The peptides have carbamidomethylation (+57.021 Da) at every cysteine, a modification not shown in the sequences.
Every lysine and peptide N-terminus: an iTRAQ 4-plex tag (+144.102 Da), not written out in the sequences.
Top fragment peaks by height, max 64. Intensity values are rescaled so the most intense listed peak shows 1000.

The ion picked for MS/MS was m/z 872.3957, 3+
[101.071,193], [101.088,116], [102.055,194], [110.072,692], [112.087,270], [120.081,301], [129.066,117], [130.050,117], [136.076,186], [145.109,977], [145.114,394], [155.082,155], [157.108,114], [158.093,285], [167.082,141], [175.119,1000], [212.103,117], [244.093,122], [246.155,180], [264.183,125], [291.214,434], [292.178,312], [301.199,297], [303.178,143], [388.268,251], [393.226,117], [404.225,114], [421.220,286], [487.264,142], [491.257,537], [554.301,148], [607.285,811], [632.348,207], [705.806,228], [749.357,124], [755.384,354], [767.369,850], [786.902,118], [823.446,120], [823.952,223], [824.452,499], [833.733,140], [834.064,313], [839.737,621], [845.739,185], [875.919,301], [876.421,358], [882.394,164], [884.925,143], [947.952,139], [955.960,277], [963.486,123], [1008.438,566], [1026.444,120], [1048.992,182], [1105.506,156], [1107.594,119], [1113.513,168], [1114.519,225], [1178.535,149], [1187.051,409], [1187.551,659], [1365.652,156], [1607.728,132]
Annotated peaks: 175.119 is y1 +R; 246.155 is y2 +A; 303.178 is y3 +G; 404.225 is y4 +T; 491.257 is y5 +S; 767.369 is y7 +FE; 882.394 is y8 +D; 292.178 is b1 +F; 421.220 is b2 +E; 607.285 is b4 +AD; 1107.594 is b7 +LKD; 554.301 is b7²⁺; 632.348 is b8²⁺ +R; 755.384 is b10²⁺ +MD; 157.108 is y1-H2O; 158.093 is y1-NH3; 749.357 is y7-H2O; 1008.438 is y10-H3PO4; 705.806 is y13-H3PO4²⁺; 955.960 is y16-H3PO4²⁺; 1048.992 is y18-H3PO4²⁺; 1113.513 is y19-H3PO4²⁺; 875.919 is b13-H3PO4²⁺; 264.183 is a1; 393.226 is a2; 839.737 is p-H3PO4³⁺; 101.071 is int GA-CO; 129.066 is int GA; 102.055 is Imm-E; 112.087 is Imm-R-NH3; 120.081 is Imm-F; 145.109 is intact tag; 876.421 is b13-H3PO4²⁺ isotope
Candidate peptides:
1) FEADLKDRMDGS(ph)DFESTGAR, high, 99%
Modifications: phosphorylation on S12; Molecular formula: C101[13C]6H168N29[15N]2O41PS; Monoisotopic mass: 2614.1614 Da; Error: +1.5 ppm; Share of listed intensity explained: 60%; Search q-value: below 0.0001; Precursor neutral mass: 2614.165 Da; Order taken from the database: A3-D4, L5-D7, M9-D10, G11-S12, F14-E15

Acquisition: Material from Mus musculus was analysed. Digested with trypsin. The data come from Q Exactive.